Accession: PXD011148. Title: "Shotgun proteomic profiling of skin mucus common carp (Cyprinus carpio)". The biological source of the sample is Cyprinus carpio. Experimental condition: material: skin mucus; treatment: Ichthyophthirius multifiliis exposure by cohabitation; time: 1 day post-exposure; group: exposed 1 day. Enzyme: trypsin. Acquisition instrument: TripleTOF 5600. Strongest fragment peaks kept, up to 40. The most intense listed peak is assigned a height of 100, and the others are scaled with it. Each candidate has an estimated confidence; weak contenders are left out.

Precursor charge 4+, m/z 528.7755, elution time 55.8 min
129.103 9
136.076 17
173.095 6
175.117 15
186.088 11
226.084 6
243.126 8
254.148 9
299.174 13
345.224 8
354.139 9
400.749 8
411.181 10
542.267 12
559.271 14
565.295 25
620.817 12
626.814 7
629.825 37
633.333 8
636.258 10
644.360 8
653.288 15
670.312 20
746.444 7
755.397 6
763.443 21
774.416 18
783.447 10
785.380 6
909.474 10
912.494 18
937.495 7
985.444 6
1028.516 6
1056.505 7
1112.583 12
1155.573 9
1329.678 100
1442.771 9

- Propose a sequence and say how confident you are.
  ANLENQIAEAEERGELAVR 0.99

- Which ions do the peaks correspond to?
  175.117 -> y1, 186.088 -> b2, 299.174 -> b3, 345.224 -> y3, 411.181 -> b4-17, 542.267 -> b5, 565.295 -> y10^2, 620.817 -> y11-18^2, 629.825 -> y11^2, 644.360 -> y6, 653.288 -> b6-17, 670.312 -> b6, 783.447 -> y7-17, 912.494 -> y8-17, 1112.583 -> y10-17, 1329.678 -> y12, 1442.771 -> y13

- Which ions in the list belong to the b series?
  b2, b3, b5 and b6.

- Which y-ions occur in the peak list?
  y1, y3, y6, y10, y11, y12 and y13.